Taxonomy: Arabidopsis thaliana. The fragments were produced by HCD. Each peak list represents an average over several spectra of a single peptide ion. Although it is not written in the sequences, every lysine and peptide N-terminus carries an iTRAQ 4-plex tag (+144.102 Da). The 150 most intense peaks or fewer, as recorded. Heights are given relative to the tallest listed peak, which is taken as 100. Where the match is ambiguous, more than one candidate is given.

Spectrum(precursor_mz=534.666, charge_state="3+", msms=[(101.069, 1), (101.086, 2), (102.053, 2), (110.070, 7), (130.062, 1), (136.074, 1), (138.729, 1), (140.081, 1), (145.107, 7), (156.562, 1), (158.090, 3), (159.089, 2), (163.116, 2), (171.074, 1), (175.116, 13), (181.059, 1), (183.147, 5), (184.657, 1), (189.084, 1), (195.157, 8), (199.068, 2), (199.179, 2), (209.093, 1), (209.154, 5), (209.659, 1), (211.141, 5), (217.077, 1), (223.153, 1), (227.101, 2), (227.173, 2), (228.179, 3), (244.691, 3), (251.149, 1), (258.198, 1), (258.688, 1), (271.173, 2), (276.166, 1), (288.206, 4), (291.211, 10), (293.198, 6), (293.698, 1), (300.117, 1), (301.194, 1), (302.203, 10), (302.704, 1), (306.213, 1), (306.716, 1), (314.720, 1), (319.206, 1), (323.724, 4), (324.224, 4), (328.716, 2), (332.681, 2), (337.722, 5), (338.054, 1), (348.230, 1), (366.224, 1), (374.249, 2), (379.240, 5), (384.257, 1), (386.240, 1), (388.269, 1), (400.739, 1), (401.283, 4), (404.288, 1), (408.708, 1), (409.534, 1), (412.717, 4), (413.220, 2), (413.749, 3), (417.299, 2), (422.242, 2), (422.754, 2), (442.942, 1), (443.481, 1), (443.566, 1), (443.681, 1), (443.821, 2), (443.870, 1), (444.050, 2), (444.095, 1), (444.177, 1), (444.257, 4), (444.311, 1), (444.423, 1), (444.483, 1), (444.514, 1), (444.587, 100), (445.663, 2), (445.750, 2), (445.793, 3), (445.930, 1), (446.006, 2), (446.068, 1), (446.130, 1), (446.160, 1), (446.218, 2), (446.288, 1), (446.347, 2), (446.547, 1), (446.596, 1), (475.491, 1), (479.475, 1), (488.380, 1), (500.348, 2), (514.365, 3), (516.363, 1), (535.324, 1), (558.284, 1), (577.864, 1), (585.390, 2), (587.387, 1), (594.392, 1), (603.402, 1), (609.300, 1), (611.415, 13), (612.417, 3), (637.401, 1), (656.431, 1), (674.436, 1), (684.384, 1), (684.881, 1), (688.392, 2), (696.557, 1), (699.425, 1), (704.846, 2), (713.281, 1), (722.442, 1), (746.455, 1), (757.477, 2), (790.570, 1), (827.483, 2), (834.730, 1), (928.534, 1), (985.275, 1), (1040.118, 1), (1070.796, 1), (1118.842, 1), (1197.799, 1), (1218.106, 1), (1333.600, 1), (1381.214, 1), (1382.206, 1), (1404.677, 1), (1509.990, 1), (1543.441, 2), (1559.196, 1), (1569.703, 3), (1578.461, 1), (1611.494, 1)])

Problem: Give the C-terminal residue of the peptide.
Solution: R, that is, arginine.

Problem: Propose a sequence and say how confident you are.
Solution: {"KVSATSEPLLLR": "99%"}

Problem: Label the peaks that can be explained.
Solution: y1 (175.116), y3 (401.283), y4 (514.365), y5 (611.415), y5(2+) (306.213), y7 (827.483), y8 (928.534), b1 (417.299), b1(2+) (209.154), b2 (516.363), b2(2+) (258.688), b3 (603.402), b3(2+) (302.203), b4 (674.436), b4(2+) (337.722), y1-17 (158.090), y2-17 (271.173), y3-17 (384.257), y5-17 (594.392), y6-18 (722.442), b3-18 (585.390), b3-18(2+) (293.198), b4-18 (656.431), b4-18(2+) (328.716), b5-18 (757.477), b5-18(2+) (379.240), b6-18(2+) (422.754), a2 (488.380), internal PLL (324.224), E immonium (102.053), cleaved tag (145.107), b1(2+) iso1 (209.659), b3-18(2+) iso1 (293.698), b3(2+) iso1 (302.704), y5(2+) iso1 (306.716), y5 iso1 (612.417)

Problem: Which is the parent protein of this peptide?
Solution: Uroporphyrinogen decarboxylase 2, chloroplastic (HEME2, O22886), residues 47 to 58.

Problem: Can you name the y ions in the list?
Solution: y1, y3, y4, y5, y7 and y8.

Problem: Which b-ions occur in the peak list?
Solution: b1, b2, b3 and b4.

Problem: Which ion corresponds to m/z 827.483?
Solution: The ion y7 gives the peak at m/z 827.483; it corresponds to the last 7 residues (SEPLLLR), charge 1+.